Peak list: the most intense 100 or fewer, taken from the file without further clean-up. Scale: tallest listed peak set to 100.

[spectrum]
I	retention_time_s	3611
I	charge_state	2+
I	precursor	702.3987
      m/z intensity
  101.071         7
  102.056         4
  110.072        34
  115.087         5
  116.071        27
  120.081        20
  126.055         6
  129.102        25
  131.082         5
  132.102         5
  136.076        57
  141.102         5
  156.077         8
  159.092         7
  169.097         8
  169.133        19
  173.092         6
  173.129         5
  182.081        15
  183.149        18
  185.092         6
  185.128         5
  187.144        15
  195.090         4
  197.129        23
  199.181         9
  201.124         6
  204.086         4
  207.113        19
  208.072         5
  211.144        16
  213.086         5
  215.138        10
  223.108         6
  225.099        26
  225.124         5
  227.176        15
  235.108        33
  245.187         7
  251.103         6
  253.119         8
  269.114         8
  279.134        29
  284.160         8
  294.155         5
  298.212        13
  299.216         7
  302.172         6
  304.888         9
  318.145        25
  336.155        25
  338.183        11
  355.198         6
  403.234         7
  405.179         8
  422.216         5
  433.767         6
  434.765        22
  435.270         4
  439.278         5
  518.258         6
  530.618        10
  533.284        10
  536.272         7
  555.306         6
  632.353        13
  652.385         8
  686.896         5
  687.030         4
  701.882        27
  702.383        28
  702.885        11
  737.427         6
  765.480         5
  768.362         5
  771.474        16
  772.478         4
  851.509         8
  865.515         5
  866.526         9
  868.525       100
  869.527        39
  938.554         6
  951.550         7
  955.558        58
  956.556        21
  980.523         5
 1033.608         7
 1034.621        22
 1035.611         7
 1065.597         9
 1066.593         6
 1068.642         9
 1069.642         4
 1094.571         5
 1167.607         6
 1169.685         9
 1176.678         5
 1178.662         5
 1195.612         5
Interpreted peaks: y1 = 132.102 | y2 = 245.187 | y7 = 771.474 | y8 = 868.525 | y8++ = 434.765 | y9 = 955.558 | y10 = 1068.642 | y11 = 1169.685 | b2 = 235.108 | b3 = 336.155 | b5 = 536.272 | y2-H2O = 227.176 | b3-H2O = 318.145 | b5-H2O = 518.258 | a2 = 207.113 | internal TLS-H2O = 284.160 | internal TLS = 302.172 | immonium Y = 136.076 | y8++ isotope = 435.270 | y7 isotope = 772.478 | y8 isotope = 869.527 | y9 isotope = 956.556 | y10 isotope = 1069.642
Candidates:
- YATLSPPSRSVLL: high
Mods: none
Chemical formula: C64H106N16O19
Explained intensity: 40%
Backbone bonds with an ion: 7 of 12
Taxon: Hermetia illucens
Observed mass: 1402.783 Da
Residues the ladder does not order: Y1-A2, P7-V11

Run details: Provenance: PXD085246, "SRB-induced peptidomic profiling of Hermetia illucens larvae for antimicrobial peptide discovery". The sample comes from Hermetia illucens. Experimental condition: material: whole larvae; time: fifth-instar larvae, 24 h after challenge; treatment: untreated control; extract: 8 M urea lysate, ultrafiltration filtrate (peptides). Was there a digestion step? No, the peptides were measured without protease treatment. Acquisition details: instrument Q Exactive HF-X, fragmentation HCD.